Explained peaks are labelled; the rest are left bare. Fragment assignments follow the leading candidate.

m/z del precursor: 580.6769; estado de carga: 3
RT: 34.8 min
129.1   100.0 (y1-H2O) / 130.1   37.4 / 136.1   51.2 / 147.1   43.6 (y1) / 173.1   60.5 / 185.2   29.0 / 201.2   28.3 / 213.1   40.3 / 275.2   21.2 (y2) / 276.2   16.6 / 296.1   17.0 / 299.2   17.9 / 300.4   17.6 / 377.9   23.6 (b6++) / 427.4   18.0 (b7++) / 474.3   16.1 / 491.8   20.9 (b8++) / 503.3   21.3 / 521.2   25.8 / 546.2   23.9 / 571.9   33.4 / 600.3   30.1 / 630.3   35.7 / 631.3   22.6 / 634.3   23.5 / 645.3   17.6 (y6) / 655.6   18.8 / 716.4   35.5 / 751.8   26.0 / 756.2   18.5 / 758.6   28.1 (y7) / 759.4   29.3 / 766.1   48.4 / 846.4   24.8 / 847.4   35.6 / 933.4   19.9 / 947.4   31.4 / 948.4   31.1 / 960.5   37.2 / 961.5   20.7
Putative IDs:
#1 KFNHINVELSLLGKK [fairly high, 90%]
Modified residues: none
Chemical formula: C80H134N22O21
Explained intensity: 23%
Bond coverage: 6 of 14

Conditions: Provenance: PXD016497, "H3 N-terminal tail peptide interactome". Organism(s): Xenopus laevis. The sample: material: egg extract; extract: biotinylated H3.3 N-terminal tail peptide pull-down, streptavidin beads. Proteins were digested with trypsin. How were the spectra acquired? On Orbitrap Fusion, using HCD. Fragments were measured at unit resolution, so match them within 0.5 m/z.